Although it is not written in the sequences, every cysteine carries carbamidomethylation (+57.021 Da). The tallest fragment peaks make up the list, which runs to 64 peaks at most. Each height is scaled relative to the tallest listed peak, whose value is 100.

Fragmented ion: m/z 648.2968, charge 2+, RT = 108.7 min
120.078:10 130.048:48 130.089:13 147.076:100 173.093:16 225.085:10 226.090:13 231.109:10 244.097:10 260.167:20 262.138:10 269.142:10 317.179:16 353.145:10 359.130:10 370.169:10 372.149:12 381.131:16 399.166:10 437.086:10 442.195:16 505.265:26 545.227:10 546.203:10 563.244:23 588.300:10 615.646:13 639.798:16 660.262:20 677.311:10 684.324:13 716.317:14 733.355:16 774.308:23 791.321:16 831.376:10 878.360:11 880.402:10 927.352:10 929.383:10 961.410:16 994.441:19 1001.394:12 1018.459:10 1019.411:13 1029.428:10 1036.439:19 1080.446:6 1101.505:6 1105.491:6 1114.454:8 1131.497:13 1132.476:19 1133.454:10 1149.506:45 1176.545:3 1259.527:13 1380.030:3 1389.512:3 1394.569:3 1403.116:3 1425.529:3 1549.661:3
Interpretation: TAENFNNSTGLQ (99%)
Monoisotopic mass: 1294.5790 Da; Precursor mass error: +0.1 ppm; Explained intensity: 57%; Bonds covered: 9 of 11; Measured neutral mass: 1294.579 Da; Peptide ends: one end was not made by the enzyme; Residues whose order the peaks leave open: T1-A2
Annotated peaks:
* 147.076 = y1
* 130.048 = y1-NH3
* 1149.506 = b11
* 505.265 = y5
* 563.244 = b5
* 774.308 = b7-NH3
* 660.262 = b6-NH3
* 994.441 = y9
* 1036.439 = b10
* 1132.476 = b11-NH3
* 733.355 = y7
* 173.093 = b2
* 791.321 = b7
* 961.410 = b9-H2O
* 317.179 = y3
* 716.317 = y7-NH3
* 1019.411 = b10-NH3
* 1131.497 = b11-H2O
* 878.360 = b8
* 120.078 = immonium F
* 545.227 = b5-H2O
* 880.402 = y8
* 1105.491 = y10-H2O
* 1176.545 = y11-H2O

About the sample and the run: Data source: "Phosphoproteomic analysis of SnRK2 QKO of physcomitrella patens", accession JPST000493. Digest: trypsin. Data were collected on TripleTOF 5600.